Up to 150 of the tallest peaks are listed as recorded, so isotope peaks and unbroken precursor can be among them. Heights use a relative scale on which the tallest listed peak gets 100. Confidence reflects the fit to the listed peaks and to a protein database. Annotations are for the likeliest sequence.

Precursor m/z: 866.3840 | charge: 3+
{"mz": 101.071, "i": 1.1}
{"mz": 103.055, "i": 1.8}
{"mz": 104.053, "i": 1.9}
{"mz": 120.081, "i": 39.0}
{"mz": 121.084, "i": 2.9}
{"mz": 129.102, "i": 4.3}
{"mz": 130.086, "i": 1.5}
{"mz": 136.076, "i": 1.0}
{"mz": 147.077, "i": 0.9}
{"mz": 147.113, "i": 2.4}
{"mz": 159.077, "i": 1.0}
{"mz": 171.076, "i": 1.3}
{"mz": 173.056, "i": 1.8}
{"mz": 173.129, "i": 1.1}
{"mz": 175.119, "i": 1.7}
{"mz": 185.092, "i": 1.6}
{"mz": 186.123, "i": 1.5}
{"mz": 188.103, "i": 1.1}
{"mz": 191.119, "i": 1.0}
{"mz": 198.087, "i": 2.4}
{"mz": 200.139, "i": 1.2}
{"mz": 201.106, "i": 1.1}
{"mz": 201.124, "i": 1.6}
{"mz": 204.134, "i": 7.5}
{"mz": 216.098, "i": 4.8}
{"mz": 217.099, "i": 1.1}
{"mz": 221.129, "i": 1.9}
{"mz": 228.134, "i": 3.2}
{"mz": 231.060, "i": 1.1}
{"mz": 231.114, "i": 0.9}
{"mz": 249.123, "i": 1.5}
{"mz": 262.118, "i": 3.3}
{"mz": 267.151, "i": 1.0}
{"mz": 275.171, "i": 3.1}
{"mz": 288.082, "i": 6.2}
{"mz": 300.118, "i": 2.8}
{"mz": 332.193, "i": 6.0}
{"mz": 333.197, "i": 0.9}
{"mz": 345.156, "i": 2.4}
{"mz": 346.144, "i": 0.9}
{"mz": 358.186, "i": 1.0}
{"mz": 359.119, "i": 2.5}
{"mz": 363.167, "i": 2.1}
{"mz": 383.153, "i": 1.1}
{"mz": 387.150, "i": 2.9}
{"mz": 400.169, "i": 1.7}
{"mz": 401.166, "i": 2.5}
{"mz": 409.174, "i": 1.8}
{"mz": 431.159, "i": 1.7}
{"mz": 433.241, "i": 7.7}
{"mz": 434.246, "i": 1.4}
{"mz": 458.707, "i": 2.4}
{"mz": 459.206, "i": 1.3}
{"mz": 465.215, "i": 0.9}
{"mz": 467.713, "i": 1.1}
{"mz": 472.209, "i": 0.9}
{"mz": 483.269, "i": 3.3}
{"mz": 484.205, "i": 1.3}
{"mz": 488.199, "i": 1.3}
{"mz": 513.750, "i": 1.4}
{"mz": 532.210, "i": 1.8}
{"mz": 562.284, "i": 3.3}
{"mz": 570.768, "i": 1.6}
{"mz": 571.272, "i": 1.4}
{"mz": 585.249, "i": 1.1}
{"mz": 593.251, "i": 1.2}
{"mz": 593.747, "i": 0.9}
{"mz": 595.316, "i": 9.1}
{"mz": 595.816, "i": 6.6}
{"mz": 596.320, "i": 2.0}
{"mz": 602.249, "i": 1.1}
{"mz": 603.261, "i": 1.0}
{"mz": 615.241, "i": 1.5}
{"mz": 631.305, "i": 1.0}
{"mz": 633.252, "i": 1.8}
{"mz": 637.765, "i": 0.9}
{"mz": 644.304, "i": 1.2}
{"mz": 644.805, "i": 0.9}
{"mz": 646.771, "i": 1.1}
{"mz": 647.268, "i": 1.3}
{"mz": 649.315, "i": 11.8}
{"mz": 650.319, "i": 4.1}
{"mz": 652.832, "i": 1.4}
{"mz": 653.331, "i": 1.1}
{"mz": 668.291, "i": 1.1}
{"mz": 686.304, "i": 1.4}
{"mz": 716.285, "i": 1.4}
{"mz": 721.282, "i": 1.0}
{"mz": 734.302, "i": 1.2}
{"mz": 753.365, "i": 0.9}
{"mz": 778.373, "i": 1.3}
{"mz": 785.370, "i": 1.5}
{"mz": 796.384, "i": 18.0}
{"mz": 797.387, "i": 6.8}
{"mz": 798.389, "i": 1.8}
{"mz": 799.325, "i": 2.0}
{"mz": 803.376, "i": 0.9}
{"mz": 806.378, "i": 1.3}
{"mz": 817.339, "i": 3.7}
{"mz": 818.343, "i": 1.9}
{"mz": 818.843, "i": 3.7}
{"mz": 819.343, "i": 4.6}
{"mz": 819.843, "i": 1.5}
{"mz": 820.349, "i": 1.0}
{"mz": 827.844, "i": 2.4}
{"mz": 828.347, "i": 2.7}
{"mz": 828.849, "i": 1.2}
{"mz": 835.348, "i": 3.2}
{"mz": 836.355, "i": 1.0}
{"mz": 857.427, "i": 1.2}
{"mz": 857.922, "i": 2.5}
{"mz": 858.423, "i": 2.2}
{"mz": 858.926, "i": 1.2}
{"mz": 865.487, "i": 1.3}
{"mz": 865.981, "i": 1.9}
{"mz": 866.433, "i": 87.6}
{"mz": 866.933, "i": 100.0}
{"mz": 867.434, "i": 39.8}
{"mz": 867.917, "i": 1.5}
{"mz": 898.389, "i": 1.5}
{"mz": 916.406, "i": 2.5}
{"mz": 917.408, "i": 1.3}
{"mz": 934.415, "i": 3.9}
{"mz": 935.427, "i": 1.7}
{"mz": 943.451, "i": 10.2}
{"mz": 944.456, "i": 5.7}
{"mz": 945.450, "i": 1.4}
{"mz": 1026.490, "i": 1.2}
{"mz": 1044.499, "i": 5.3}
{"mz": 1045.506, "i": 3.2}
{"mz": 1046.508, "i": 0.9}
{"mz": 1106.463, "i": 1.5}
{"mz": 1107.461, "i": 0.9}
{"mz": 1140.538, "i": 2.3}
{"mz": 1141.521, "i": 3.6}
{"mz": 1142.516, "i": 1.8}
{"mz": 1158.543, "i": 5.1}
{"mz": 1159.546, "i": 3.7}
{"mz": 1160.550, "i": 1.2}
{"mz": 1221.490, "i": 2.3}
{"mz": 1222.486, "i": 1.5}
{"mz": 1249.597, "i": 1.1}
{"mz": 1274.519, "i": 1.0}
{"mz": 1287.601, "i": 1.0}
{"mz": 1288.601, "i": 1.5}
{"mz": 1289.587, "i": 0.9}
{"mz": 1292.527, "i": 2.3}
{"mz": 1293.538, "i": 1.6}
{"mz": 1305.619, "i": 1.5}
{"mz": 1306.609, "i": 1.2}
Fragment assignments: 147.113 = y1+ +K, 204.134 = y2+ +G, 275.171 = y3+ +A, 332.193 = y4+ +G, 433.241 = y5+ +T, 562.284 = y6+ +E, 649.315 = y7+ +S, 796.384 = y8+ +F, 943.451 = y9+ +F, 1044.499 = y10+ +T, 1158.543 = y11+ +N, 1305.619 = y12+ +F, 431.159 = b4+, 532.210 = b5+ +T, 633.252 = b6+ +T, 734.302 = b7+ +T, 835.348 = b8+ +T, 934.415 = b9+ +V, 1106.463 = b11+ +GD, 1221.490 = b12+ +D, 1292.527 = b13+ +A, 129.102 = y1-H2O+, 130.086 = y1-NH3+, 186.123 = y2-H2O+, 631.305 = y7-H2O+, 778.373 = y8-H2O+, 1026.490 = y10-H2O+, 513.750 = y10-H2O++, 1140.538 = y11-H2O+, 570.768 = y11-H2O++, 1287.601 = y12-H2O+, 644.304 = y12-H2O++, 615.241 = b6-H2O+, 716.285 = b7-H2O+, 817.339 = b8-H2O+, 916.406 = b9-H2O+, 1274.519 = b13-H2O+, 201.106 = a2+, 159.077 = TG internal, 173.056 = GD internal, 173.129 = TV-CO internal, 185.092 = PS internal, 188.103 = NT-CO internal, 198.087 = NT-H2O internal, 201.124 = TV internal, 216.098 = NT internal, 221.129 = TF-CO internal, 231.060 = DD internal, 231.114 = TF-H2O internal, 249.123 = TF internal, 262.118 = FN internal, 288.082 = GDD internal, 300.118 = PSD internal, 345.156 = FNT-H2O internal, 359.119 = GDDA internal, 363.167 = FNT internal, 387.150 = VGDD internal, 401.166 = PSDT internal, 603.261 = PSDTTT internal, 104.053 = M immonium, 120.081 = F immonium, 121.084 = F immonium M+1, 217.099 = NT internal M+1, 333.197 = y4+ M+1, 434.246 = y5+ M+1, 571.272 = y11-H2O++ M+1, 644.805 = y12-H2O++ M+1, 650.319 = y7+ M+1, 797.387 = y8+ M+1, 798.389 = y8+ M+2, 818.343 = b8-H2O+ M+1, 836.355 = b8+ M+1, 917.408 = b9-H2O+ M+1, 935.427 = b9+ M+1, 944.456 = y9+ M+1, 1045.506 = y10+ M+1, 1046.508 = y10+ M+2, 1107.461 = b11+ M+1, 1159.546 = y11+ M+1, 1160.550 = y11+ M+2, 1222.486 = b12+ M+1, 1288.601 = y12-H2O+ M+1, 1293.538 = b13+ M+1
Ranked matches: {"MPSDTTTTVGDDAFNTFFSETGAGK": "confident, 99%"}
Cleavages seen: 20 of 24
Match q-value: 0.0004

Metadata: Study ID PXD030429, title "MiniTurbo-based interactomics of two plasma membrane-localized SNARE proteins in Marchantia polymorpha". Origin (species): Marchantia polymorpha. The study sets up miniTurbo-based proximity biotin labelling in the liverwort Marchantia polymorpha, using the plasma membrane SNARE proteins MpSYP12A and MpSYP13B as baits. Streptavidin pulldowns are compared with a Myc co-immunoprecipitation approach to identify candidate interactors of each SNARE. The protease used was trypsin. Measured on Q Exactive (HCD).